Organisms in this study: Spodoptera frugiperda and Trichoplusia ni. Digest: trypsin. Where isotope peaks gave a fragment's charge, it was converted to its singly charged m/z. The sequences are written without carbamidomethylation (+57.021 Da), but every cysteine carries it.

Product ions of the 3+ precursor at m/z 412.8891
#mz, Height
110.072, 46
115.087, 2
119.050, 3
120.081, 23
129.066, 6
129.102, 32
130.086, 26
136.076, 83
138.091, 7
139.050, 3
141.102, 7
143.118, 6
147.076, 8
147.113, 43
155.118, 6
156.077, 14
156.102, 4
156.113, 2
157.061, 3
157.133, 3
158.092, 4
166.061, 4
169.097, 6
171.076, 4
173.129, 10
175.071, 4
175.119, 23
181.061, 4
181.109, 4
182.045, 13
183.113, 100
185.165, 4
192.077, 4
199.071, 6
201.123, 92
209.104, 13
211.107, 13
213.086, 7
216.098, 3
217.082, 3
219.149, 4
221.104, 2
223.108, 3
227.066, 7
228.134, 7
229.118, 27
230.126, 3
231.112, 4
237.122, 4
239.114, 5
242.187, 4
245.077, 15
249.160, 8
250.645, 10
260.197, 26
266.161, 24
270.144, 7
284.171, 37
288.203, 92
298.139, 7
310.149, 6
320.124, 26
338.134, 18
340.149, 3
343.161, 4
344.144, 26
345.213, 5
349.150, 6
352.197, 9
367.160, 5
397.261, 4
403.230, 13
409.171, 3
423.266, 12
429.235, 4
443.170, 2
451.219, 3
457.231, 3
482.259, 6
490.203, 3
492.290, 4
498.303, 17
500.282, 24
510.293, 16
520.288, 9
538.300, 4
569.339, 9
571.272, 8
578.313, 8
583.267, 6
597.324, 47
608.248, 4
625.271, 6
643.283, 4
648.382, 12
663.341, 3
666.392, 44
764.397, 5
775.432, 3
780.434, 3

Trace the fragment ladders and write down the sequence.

In neutral form, the 3+ precursor at m/z 412.8891 has a mass of 1235.645 Da.

y series, read from the C-terminus, beginning at water plus a proton (19.018):
y1 147.113: +128.095 = K
y2 284.171: +137.058 = H
y4 498.303: +214.132 = maybe L/I + T; order not shown
y5 569.339: +71.036 = A
y6 666.392: +97.053 = P
y7 780.434: +114.042 = N
From the last y ion to the intact peptide (MH+): 456.22 = a gap that this step does not resolve

Starting from a proton (1.007), the b series reads from the N-terminus:
b2 229.118: +228.111 = maybe D + L/I, or E + V, or M + P; order not shown
b3 344.144: +115.026 = D
b4 457.231: +113.087 = L/I
b5 571.272: +114.041 = N

Combined: [gap 228.111]DLNPA[gap 214.132]HK. These steps give only the mass of each gap. Read L as L or I.

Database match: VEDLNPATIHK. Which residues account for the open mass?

VE accounts for the 228.111 gap (calc. 228.111).
TI accounts for the 214.132 gap (calc. 214.132).
The peptide's calculated mass is 1235.651 Da.

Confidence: 99%
Explained peaks: 201.123 -> a2 | 110.072 -> Imm-H | 666.392 -> y6 | 147.113 -> y1 | 284.171 -> y2 | 129.102 -> y1-18 | 229.118 -> b2 | 130.086 -> y1-17 | 344.144 -> b3 | 266.161 -> y2-18 | 498.303 -> y4 | 211.107 -> b2-18 | 648.382 -> y6-18 | 352.197 -> int TIH | 520.288 -> int PATIH | 569.339 -> y5 | 571.272 -> b5 | 270.144 -> int PAT | 343.161 -> int DLN | 429.235 -> a4 | 780.434 -> y7 | 457.231 -> b4